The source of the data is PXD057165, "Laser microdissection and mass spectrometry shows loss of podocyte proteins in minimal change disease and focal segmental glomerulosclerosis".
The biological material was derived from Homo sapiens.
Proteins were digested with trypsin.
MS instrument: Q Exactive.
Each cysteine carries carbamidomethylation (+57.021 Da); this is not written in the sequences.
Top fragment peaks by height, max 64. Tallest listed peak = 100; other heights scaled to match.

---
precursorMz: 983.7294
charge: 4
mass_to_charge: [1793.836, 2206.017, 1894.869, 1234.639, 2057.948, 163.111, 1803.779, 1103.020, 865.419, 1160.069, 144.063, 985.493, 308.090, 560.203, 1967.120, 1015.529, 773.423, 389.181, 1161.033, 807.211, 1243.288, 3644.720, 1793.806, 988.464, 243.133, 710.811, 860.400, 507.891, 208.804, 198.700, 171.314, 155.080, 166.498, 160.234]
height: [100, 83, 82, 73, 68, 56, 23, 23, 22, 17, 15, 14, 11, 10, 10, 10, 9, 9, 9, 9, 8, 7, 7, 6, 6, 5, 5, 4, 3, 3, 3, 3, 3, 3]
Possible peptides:
  VFQGVLELEGVEGQELFYTPEM[Oxidation]ADPKSELFGETAR (possible, 60%)
Measured neutral mass: 3930.888 Da
Peak identities: internal LE at 243.133; internal PEM[Oxidation]AD at 560.203; b_7 at 773.423; b_9 at 1015.529; y_19²⁺ at 1103.020; y_11 at 1234.639; y_16 at 1793.836; y_17 at 1894.869; y_18 at 2057.948